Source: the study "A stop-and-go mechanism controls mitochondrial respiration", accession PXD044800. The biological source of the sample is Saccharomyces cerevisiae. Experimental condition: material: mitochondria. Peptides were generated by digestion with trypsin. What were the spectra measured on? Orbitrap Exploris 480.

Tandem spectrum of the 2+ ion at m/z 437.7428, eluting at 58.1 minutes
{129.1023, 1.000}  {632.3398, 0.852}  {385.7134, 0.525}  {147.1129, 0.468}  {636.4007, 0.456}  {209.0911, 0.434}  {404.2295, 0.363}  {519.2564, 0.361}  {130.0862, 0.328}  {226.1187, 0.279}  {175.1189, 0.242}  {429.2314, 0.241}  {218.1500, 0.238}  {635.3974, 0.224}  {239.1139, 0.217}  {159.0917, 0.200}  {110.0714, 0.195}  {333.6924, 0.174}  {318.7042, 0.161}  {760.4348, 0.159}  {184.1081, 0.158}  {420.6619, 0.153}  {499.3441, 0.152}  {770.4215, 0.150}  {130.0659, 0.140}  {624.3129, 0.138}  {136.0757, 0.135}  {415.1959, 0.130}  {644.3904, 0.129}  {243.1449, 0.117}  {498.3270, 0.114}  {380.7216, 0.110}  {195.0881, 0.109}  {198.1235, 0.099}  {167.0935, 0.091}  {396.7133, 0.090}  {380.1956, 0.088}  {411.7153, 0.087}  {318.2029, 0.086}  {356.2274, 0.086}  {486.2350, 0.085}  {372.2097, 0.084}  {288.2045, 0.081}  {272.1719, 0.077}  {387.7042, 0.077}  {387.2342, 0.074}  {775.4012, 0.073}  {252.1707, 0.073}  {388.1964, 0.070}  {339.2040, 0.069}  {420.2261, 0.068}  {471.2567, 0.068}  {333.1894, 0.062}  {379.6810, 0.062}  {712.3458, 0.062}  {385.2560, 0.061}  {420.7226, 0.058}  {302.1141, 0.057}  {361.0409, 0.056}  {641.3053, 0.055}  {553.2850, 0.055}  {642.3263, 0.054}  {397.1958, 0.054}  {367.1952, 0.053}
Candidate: NKLDWAK, probability 99%
Molecular formula: C40H63N11O11
Calculated mass: 873.4709 Da
Explained intensity: 47%
Backbone bonds with an ion: 6 of 6
Protein: ATP synthase subunit d, mitochondrial (ATP7, P30902)
Protein positions: 9-15
Cleavage: one end was not made by the enzyme
Fragment assignments:
  129.1023 y_1-H2O
  130.0862 y_1-NH3
  147.1129 y_1
  159.0917 W immonium
  218.1500 y_2
  226.1187 b_2-NH3
  243.1449 b_2
  339.2040 b_3-NH3
  356.2274 b_3
  372.2097 y_6-NH3^2
  380.7216 y_6^2
  404.2295 y_3
  415.1959 int(LDW)
  429.2314 parent-NH3^2
  471.2567 b_4
  486.2350 int(LDWA)
  519.2564 y_4
  632.3398 y_5
  760.4348 y_6